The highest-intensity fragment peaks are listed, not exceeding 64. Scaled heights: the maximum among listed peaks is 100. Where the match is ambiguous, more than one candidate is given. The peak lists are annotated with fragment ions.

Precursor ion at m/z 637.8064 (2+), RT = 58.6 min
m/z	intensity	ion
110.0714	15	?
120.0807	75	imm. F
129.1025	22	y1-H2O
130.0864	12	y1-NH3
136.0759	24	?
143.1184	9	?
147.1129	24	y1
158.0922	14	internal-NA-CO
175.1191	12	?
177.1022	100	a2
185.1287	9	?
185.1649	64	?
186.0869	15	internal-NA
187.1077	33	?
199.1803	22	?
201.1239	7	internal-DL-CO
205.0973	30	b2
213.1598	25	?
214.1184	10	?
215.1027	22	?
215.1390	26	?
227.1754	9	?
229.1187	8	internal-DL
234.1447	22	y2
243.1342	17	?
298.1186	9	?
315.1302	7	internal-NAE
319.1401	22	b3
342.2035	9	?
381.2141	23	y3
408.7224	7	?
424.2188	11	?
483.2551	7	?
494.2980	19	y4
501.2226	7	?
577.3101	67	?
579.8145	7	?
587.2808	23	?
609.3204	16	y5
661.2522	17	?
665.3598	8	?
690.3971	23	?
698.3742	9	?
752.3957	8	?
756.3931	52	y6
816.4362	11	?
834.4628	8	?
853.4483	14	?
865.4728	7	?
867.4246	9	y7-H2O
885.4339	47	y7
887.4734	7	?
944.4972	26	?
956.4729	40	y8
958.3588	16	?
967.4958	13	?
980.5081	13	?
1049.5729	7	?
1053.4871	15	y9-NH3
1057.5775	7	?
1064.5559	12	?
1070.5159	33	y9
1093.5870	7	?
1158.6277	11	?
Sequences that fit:
  GFNAEFDLFSK: 99%
Mods: none | Monoisotopic mass: 1273.5979 Da | Cleavages seen: 9 of 10 | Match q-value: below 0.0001 | Residues the ladder does not order: G1-F2
Probably mixed in: LVEIVGSHDLGVGITLGAHQSIGFK (4+, m/z 637.61): 213.1598 b2, 342.2035 b3, 816.4362 y7, 887.4734 y8, 944.4972 y9, 1057.5775 y10, 1158.6277 y11

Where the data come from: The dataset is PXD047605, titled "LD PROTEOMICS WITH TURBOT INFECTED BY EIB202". The sample was prepared from Scophthalmus maximus. Sample conditions: material: liver lipid droplets; time: 48 hours post-injection; treatment: PBS injection (control). The digest was prepared with trypsin. The peptide ions were fragmented by HCD; the mass spectrometer was Q Exactive HF.